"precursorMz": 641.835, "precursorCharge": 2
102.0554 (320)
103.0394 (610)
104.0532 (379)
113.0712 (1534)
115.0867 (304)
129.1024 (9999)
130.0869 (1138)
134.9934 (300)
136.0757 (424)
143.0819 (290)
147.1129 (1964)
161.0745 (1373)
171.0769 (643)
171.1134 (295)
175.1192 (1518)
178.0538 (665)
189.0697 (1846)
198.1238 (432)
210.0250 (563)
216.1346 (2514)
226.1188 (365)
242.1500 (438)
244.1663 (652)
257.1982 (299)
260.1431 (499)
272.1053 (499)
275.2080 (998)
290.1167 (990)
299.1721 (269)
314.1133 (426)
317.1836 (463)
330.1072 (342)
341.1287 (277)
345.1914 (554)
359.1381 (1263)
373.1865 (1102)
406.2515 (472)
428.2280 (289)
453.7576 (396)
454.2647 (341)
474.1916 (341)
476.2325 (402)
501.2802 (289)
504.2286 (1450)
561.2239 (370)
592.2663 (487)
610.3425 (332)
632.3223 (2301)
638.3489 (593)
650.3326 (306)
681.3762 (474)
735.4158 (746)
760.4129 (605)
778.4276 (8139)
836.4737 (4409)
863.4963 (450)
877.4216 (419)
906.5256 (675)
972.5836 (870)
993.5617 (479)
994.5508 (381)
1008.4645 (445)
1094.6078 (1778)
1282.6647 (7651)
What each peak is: y1+ +K = 147.1129, y2+ +K = 275.2080, y3+ +M = 406.2515, y5+ +GF = 610.3425, y6+ +A = 681.3762, y7+ +P = 778.4276, y8+ +K = 906.5256, y9+ +S = 993.5617, y10+ +T = 1094.6078, b2+ +GM = 189.0697, b3+ +T = 290.1167, b9+ = 877.4216, b10+ +M = 1008.4645, y1-H2O+ = 129.1024, y1-NH3+ = 130.0869, y2-H2O+ = 257.1982, b3-H2O+ = 272.1053, b4-H2O+ = 359.1381, a2+ = 161.0745, precursor+ = 1282.6647, int. PAG = 226.1188, int. TSK-H2O = 299.1721, int. TSK = 317.1836, int. PAGF = 373.1865, int. PAGFM = 504.2286, int. PAGFMK = 632.3223, M immonium = 104.0532
Candidates, best first: {"GMTSKPAGFMKK": 0.99}
Modified residues: none
Elemental formula: C56H95N15O15S2
Theoretical neutral mass: 1281.6573 Da
Matched intensity: 66%
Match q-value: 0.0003
Protein match: Small ribosomal subunit protein uS19 (RPS15, Q01855)
Organism: Saccharomyces cerevisiae

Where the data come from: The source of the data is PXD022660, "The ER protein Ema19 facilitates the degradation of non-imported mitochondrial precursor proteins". Organisms in this study: Chlamydomonas reinhardtii and Saccharomyces cerevisiae. Conditions of this sample: material: cell lysate; medium: full medium with 2% glucose; extract: GFP-Trap co-immunoprecipitation, on-bead tryptic digest. For digestion, trypsin was used. Analysis was carried out on Q Exactive HF. Note that fragments of known charge are reported as if singly charged.